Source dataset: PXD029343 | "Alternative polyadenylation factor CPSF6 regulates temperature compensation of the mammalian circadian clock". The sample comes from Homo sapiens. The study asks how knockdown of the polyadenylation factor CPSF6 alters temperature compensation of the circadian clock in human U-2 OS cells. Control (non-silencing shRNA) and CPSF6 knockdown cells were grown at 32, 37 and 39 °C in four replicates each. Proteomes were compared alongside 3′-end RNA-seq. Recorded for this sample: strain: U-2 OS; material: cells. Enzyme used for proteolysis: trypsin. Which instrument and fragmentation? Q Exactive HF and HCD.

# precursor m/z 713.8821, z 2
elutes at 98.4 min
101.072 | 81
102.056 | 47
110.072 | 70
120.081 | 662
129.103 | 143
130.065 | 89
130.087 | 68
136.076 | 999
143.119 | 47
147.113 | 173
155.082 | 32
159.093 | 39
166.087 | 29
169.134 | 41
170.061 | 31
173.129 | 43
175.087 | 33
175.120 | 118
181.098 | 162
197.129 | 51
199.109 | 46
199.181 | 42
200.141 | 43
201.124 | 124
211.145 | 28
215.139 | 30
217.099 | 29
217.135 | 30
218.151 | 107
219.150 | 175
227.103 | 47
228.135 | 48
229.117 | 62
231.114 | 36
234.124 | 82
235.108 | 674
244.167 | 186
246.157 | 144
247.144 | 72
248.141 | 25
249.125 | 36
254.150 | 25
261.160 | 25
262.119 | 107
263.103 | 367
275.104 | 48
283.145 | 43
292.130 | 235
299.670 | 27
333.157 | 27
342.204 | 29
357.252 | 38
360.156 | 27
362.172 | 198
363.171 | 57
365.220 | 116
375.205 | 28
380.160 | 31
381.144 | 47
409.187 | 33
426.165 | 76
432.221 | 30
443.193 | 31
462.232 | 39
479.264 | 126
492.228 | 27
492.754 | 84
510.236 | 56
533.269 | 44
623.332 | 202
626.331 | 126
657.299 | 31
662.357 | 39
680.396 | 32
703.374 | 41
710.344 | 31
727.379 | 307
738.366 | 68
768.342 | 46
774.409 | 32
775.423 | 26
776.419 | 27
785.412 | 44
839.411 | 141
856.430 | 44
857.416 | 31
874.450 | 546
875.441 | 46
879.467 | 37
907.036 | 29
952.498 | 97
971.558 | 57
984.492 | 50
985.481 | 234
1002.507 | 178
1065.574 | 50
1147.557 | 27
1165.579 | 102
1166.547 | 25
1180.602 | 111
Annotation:
- y1, 175.120
- y4, 623.332
- y5, 738.366
- y6, 839.411
- y7, 952.498
- y8, 1065.574
- y9, 1180.602
- b2, 247.144
- b3, 362.172
- a2, 219.150
- int DIL, 342.204
- imm. F, 120.081
- imm. Y, 136.076
- imm. W, 159.093
Match: FVDILTN[+0.9840]WYVR
ID confidence: moderate
Precursor neutral mass: 1425.750 Da